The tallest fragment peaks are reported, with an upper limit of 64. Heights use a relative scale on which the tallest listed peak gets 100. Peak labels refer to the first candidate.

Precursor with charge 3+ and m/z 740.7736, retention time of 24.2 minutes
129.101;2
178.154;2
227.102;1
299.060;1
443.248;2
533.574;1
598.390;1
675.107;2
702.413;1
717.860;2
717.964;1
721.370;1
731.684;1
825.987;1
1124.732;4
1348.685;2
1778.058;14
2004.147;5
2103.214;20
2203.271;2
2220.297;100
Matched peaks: 443.25 y4, 598.39 b10^2+, 1124.73 b9, 1778.06 b15, 2004.15 b17, 2103.21 b18, 2220.30 precursor
Putative IDs:
1) KRLRKAKKDAPPMEKPEVV | strong, 90%
Modifications: none | Monoisotopic mass: 2219.2936 Da | Mass error: +2.4 ppm | Share of listed intensity explained: 88% | Protein match: Small ribosomal subunit protein uS19 (RPS15, Q56K10) | Protein's organism: Bos taurus

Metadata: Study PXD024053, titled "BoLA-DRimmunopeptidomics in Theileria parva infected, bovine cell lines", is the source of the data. The specimen is from Bos taurus. Note that the peptides were measured with no protease digestion.